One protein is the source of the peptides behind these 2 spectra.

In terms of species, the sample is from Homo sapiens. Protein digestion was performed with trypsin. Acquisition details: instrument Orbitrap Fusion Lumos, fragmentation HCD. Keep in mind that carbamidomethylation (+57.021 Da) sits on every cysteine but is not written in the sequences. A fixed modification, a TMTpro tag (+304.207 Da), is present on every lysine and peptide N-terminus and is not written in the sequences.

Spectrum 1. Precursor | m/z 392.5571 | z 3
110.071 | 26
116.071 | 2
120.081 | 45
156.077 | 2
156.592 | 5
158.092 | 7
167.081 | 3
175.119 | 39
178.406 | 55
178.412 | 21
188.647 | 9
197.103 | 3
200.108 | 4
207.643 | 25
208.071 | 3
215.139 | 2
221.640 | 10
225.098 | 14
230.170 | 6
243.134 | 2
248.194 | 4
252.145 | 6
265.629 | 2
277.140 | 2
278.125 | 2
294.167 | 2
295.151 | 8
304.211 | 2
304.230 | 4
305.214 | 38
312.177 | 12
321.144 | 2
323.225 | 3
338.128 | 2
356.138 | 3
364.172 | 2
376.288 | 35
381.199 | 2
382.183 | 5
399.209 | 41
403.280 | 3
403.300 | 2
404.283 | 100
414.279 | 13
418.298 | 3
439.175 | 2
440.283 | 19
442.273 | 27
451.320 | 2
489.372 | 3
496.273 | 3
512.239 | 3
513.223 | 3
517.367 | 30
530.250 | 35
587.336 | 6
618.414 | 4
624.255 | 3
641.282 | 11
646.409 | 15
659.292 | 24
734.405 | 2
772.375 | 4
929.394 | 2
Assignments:
175.119,y1 +R
312.177,y2 +H
156.592,y2^2
399.209,y3 +S
200.108,y3^2
530.250,y4 +M
265.629,y4^2
659.292,y5 +E
772.375,y6 +L
404.283,b1 +V
517.367,b2 +L
646.409,b3 +E
158.092,y1-NH3
294.167,y2-H2O
295.151,y2-NH3
381.199,y3-H2O
382.183,y3-NH3
512.239,y4-H2O
513.223,y4-NH3
641.282,y5-H2O
321.144,y5-H2O^2
376.288,a1
489.372,a2
618.414,a3
197.103,SH-CO internal
215.139,LE-CO internal
225.098,SH internal
243.134,LE internal
338.128,MSH-H2O internal
356.138,MSH internal
110.071,imm(H)
305.214,cleaved tag
Top hit: VLEMSHR, confident

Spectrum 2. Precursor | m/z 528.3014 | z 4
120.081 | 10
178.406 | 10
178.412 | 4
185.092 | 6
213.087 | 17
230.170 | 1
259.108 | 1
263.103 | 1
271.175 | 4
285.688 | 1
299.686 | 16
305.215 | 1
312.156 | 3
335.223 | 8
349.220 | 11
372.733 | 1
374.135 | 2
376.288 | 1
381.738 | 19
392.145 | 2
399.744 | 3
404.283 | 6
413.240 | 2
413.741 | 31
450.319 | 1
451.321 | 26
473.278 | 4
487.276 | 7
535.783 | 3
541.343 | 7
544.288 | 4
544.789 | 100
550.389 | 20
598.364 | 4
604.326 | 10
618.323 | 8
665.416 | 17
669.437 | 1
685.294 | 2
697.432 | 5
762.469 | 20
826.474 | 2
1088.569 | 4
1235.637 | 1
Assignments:
451.321,y1 +K
550.389,y2 +V
665.416,y3 +D
762.469,y4 +P
381.738,y4^2
404.283,b1 +V
541.343,b2 +H
271.175,b2^2
598.364,b3 +G
299.686,b3^2
697.432,b4 +V
349.220,b4^2
826.474,b5 +E
413.741,b5^2
487.276,b6^2 +F
1088.569,b7 +D
544.789,b7^2
1235.637,b8 +F
618.323,b8^2
372.733,y4-H2O^2
535.783,b7-H2O^2
376.288,a1
669.437,a4
185.092,PD-CO internal
213.087,PD internal
263.103,FD internal
312.156,PDV internal
374.135,EFD-H2O internal
392.145,EFD internal
120.081,imm(F)
305.215,cleaved tag
Top hit: VHGVEFDFIPDVK, confident

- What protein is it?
  Phosphoserine aminotransferase (PSAT1, Q9Y617).

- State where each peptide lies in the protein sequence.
  VLEMSHR (39-45), VHGVEFDFIPDVK (157-169).

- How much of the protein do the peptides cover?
  Coverage 5% (20/370 residues).